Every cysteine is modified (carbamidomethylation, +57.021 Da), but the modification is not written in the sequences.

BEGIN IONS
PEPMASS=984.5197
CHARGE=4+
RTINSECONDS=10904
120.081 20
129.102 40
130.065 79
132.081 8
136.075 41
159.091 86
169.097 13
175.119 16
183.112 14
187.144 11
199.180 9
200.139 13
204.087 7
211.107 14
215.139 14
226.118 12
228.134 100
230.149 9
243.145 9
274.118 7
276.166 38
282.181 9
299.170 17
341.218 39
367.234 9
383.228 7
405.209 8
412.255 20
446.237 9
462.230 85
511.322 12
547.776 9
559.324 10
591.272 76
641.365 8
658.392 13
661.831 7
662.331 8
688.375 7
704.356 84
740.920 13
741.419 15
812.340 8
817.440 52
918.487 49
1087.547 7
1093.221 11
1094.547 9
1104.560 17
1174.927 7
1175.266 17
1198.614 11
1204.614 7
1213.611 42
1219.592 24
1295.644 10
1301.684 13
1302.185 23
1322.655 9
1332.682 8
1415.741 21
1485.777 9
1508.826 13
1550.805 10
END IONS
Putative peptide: LNLAFVANLFNKYPALTKPENQDIDWTLLEGETR picked at isotope +1
Assignment confidence: high
Elemental formula: C180H277N45O54; Theoretical neutral mass: 3933.0313 Da; Matched intensity: 78%; From protein: Plastin-3 (PLS3, P13797); Position in protein: 365-398
Marked peaks:
| m/z | ion |
|---|---|
| 120.081 | imm. F |
| 136.075 | imm. Y |
| 159.091 | imm. W |
| 169.097 | internal PA |
| 175.119 | y1 |
| 187.144 | internal LT-CO |
| 200.139 | a2 |
| 211.107 | b2-NH3 |
| 215.139 | internal LT |
| 228.134 | b2 |
| 230.149 | internal TK |
| 243.145 | internal NK |
| 276.166 | y2 |
| 282.181 | internal PAL |
| 299.170 | internal NLA |
| 341.218 | b3 |
| 383.228 | internal PALT |
| 405.209 | y3 |
| 412.255 | b4 |
| 446.237 | internal NLAF |
| 462.230 | y4 |
| 511.322 | internal PALTK |
| 559.324 | b5 |
| 591.272 | y5 |
| 641.365 | b6-NH3 |
| 658.392 | b6 |
| 704.356 | y6 |
| 817.440 | y7 |
| 918.487 | y8 |
| 1087.547 | y9-NH3 |
| 1104.560 | y9 |
| 1174.927 | y30+++ |
| 1175.266 | y30+++ iso1 |
| 1198.614 | y31+++ |
| 1204.614 | y21-H2O++ |
| 1213.611 | y21++ |
| 1219.592 | y10 |
| 1301.684 | b23++ |
| 1302.185 | b23++ iso1 |
| 1332.682 | y11 |
| 1415.741 | b25++ |
| 1508.826 | b13 |

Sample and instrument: Organism: Homo sapiens. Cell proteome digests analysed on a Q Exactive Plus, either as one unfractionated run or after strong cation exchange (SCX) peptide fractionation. The proteins were cleaved with trypsin. Fragmentation used: HCD.